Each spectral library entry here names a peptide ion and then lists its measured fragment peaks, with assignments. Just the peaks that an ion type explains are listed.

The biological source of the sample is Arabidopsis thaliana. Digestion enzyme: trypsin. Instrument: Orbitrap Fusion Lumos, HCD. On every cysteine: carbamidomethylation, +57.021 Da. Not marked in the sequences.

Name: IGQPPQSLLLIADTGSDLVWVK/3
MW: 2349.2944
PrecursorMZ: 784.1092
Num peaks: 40
129.102 19 y1-H2O
130.086 20 y1-NH3
143.118 7 a2
147.114 38 y1
159.078 8 internal TG
159.092 22 W immonium
171.113 11 b2
187.072 7 internal AD
201.124 12 internal SL
217.083 12 internal DT
226.119 13 internal QP
246.183 35 y2
258.161 17 internal VW-CO
286.156 15 internal VW
299.173 29 b3
323.173 30 internal QPP
410.205 18 internal PPQS
432.262 95 y3
523.289 23 internal PPQSL
531.334 25 y4
621.344 12 b6
636.373 56 internal PPQSLL
644.418 18 y5
708.376 22 b7
756.432 50 y14-H2O^2+
804.432 7 b8-NH3
821.453 70 b8
846.479 18 y7
903.497 44 y8
917.525 7 b9-NH3
934.543 100 b9
1004.542 35 y9
1030.598 14 b10-NH3
1047.627 69 b10
1101.569 16 y10-H2O
1119.568 50 y10
1160.698 16 b11
1172.589 19 y11-H2O
1190.606 60 y11
1303.688 19 y12
Confidence: 99%